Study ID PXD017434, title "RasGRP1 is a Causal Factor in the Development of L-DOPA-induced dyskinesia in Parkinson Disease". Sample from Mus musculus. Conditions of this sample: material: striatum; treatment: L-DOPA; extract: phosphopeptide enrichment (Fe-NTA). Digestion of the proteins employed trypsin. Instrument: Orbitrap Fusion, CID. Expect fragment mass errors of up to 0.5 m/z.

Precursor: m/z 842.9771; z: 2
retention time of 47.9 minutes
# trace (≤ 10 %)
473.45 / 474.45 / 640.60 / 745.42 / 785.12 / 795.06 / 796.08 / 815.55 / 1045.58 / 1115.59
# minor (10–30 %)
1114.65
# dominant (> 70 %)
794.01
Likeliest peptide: (tmt)-EVTK(tmt)ES(ph)PK(tmt)
Confidence: very likely
Modified residues: a TMT 6/10/11-plex tag on the N-terminus, a TMT 6/10/11-plex tag on K4, phosphorylation on S6 and a TMT 6/10/11-plex tag on K8
Elemental formula: C63[13C]12H129N13[15N]3O24P
Calculated mass: 1683.9417 Da
Precursor mass error: -1.2 ppm
Matched intensity: 91%
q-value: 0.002
Protein match: Neurofilament medium polypeptide (Nefm, P08553)
Position in protein: 640-647
Observed mass: 1683.940 Da
Assigned peaks:
  473.45 y2
  1114.65 b6-H3PO4
  794.01 precursor-H3PO4 2+
  474.45 y2 13C
  1115.59 b6-H3PO4 13C